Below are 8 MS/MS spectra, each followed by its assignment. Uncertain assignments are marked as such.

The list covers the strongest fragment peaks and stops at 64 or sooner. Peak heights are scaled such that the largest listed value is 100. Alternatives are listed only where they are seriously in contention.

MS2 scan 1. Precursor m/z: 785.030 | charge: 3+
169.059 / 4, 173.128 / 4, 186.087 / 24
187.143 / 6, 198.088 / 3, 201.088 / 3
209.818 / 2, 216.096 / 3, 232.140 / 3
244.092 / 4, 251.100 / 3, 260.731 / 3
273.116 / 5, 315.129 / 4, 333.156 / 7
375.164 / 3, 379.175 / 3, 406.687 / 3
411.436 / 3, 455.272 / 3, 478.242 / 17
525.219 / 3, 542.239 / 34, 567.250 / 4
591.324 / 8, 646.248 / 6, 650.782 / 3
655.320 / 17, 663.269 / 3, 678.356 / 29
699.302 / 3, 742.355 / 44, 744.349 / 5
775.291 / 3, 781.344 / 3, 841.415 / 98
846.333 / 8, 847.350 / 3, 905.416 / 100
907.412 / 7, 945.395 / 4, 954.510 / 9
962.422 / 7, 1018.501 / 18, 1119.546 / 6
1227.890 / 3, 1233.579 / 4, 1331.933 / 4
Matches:
1) ANFSNEAEVSANTIYSLYM[Oxidation]GR: confident
Calculated monoisotopic mass: 2352.0692 Da; Neutral mass: 2352.068 Da
Fragment ions:
169.059  b(2)-NH3
186.087  b(2)
198.088  internal-NT-H2O
201.088  internal-EA
216.096  internal-NT
232.140  y(2)
244.092  internal-NE
251.100  internal-YS
273.116  internal-SAN
315.129  internal-NEA
333.156  b(3)
379.175  y(3)
478.242  y(4)-CH4SO
542.239  y(4)
591.324  y(5)-CH4SO
646.248  b(6)-NH3
655.320  y(5)
663.269  b(6)
678.356  y(6)-CH4SO
742.355  y(6)
841.415  y(7)-CH4SO
846.333  b(8)-NH3
905.416  y(7)
945.395  b(9)-NH3
962.422  b(9)
1018.501  y(8)
1119.546  y(9)
1233.579  y(10)

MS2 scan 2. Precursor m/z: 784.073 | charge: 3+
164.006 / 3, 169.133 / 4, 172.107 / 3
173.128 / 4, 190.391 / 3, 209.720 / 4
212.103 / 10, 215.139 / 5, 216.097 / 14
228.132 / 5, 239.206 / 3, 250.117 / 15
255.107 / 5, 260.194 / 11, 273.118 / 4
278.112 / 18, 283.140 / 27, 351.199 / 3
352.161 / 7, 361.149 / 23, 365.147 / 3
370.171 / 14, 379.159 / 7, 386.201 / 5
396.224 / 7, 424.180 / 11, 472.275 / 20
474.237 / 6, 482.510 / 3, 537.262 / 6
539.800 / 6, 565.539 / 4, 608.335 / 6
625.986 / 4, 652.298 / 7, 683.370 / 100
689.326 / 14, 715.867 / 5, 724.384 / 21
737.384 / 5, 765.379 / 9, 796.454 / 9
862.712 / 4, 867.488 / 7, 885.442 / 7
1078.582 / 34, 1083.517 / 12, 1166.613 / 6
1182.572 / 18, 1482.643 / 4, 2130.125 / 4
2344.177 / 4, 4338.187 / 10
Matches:
1) NYTIGGTPVPGQSPNAIPNPDLK: probable
Calculated monoisotopic mass: 2349.1965 Da; Neutral mass: 2349.197 Da
Fragment ions:
212.103  internal-PN
215.139  internal-TI
216.097  internal-QS
228.132  internal-IGG
250.117  a(2)
255.107  internal-GQS-H2O
260.194  y(2)
273.118  internal-GQS
278.112  b(2)
283.140  internal-PGQ
351.199  internal-PVPG
361.149  b(3)-H2O
370.171  internal-PGQS
379.159  b(3)
396.224  internal-PNAI
424.180  internal-PNPD
472.275  y(4)
474.237  b(4)-H2O
537.262  internal-PNPDL
539.800  y(10)++
683.370  y(6)
689.326  b(7)-H2O
715.867  y(14)-NH3++
724.384  y(14)++
796.454  y(7)
867.488  y(8)
885.442  b(9)-H2O
1078.582  y(10)

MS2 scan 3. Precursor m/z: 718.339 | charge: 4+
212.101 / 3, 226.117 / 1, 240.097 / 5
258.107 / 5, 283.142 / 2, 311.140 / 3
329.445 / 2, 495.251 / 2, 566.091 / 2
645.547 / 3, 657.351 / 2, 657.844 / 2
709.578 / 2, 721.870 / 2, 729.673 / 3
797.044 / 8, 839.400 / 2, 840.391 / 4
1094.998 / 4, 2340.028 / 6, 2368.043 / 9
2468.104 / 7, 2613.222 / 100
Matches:
1) EQPQTTHGDRYDENRPYSISSYVK: possible
Neutral mass: 2869.327 Da
Fragment ions:
226.117  internal-QP
240.097  b(2)-H2O
258.107  b(2)
657.351  y(11)++
721.870  y(12)++
839.400  y(21)+++
2613.222  y(22)

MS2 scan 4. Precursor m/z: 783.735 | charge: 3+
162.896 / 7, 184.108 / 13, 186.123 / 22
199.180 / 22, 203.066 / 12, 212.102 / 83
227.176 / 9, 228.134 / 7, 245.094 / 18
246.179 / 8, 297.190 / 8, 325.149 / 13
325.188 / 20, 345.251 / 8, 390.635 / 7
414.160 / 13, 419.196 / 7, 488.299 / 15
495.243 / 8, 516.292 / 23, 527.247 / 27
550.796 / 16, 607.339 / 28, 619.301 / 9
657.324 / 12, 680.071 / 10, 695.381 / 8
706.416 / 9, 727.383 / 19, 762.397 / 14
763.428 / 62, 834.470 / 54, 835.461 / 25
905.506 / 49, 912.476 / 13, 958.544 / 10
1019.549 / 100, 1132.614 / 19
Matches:
1) SDPNIGKNPM[Oxidation]FLNAAGVFDVVK: confident
Calculated monoisotopic mass: 2348.1835 Da; Neutral mass: 2348.183 Da
Fragment ions:
184.108  internal-PN-CO
186.123  internal-GK
203.066  b(2)
212.102  internal-PN
228.134  internal-NI
245.094  internal-PM[Oxidation]
246.179  y(2)
325.188  internal-PNI
345.251  y(3)
414.160  b(4)
527.247  b(5)
607.339  y(5)
657.324  b(12)-NH3++
706.416  y(6)
762.397  y(14)++
763.428  y(7)
834.470  y(8)
905.506  y(9)
1019.549  y(10)
1132.614  y(11)

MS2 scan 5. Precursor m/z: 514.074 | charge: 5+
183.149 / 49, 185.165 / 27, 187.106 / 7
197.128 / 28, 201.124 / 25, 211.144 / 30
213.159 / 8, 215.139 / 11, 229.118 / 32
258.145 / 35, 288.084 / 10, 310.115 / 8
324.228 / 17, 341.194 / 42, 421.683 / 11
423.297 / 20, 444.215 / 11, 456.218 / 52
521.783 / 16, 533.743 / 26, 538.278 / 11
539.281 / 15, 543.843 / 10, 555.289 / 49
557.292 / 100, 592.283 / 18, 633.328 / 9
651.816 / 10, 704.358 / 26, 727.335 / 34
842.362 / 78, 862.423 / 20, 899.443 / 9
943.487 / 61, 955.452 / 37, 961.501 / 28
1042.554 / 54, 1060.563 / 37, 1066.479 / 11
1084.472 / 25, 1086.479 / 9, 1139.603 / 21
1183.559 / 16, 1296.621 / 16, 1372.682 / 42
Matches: unknown
Neutral mass: 2565.334 Da

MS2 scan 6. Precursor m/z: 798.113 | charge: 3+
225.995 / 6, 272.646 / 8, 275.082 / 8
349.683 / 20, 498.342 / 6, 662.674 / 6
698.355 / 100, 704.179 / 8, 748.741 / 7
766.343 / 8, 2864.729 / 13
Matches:
1) ANSKIYLTKDFNSNVQPVILK: unlikely
Neutral mass: 2391.317 Da
Fragment ions:
698.355  b(12)++

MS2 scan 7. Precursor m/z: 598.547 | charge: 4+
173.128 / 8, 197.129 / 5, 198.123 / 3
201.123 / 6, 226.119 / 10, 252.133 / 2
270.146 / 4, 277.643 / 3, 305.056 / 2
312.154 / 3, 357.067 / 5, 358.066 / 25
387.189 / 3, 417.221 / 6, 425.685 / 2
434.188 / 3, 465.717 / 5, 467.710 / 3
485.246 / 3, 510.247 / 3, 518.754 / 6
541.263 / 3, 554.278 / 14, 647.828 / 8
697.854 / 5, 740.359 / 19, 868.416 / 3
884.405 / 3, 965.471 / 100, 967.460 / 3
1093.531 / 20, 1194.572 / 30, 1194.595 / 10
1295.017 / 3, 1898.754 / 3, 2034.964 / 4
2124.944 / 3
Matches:
1) NDKHNFQLTVTGAPQWHNQR: confident
Calculated monoisotopic mass: 2390.1628 Da; Neutral mass: 2390.159 Da
Fragment ions:
173.128  internal-TV-CO
198.123  internal-PQ-CO
201.123  internal-TV
226.119  internal-PQ
277.643  y(4)++
417.221  y(3)
434.188  b(7)-NH3++
510.247  y(8)-NH3++
518.754  y(8)++
541.263  b(9)-NH3++
554.278  y(4)
697.854  y(12)++
740.359  y(5)
868.416  y(6)
884.405  b(7)
965.471  y(7)
1093.531  y(9)
1194.572  y(10)

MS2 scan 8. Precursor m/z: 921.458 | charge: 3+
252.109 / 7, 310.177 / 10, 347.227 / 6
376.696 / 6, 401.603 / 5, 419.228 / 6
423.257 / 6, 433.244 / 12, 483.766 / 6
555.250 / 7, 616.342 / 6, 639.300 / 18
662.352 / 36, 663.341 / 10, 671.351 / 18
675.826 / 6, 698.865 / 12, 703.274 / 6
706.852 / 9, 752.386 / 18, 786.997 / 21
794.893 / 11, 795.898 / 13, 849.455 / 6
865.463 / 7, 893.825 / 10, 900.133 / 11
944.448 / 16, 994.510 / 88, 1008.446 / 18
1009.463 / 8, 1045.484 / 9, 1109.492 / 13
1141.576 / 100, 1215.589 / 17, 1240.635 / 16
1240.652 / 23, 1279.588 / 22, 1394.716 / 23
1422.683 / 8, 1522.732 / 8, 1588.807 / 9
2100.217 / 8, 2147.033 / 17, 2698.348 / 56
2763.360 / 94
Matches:
1) RDHMVLLEFVTAAGITHGM[Oxidation]DELYK: confident
Calculated monoisotopic mass: 2761.3568 Da; Neutral mass: 2761.352 Da
Fragment ions:
310.177  y(2)
376.696  b(6)++
419.228  internal-FVTA
423.257  y(3)
433.244  b(7)++
555.250  y(9)++
639.300  b(5)
662.352  b(11)-H2O++
671.351  b(11)++
675.826  y(12)++
752.386  b(6)
865.463  b(7)
944.448  y(8)-CH4SO
994.510  b(8)
1008.446  y(8)
1109.492  y(9)
1141.576  b(9)
1240.652  b(10)
1279.588  y(11)
1394.716  b(12)-H2O
1522.732  y(14)

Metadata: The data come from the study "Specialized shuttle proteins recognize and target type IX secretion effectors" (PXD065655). The sample comes from Flavobacterium johnsoniae. The protease here was trypsin. The peptides were measured on Q Exactive Plus. Peaks come from MaxQuant's processed lists, in which most multiply charged fragments are given as 1+.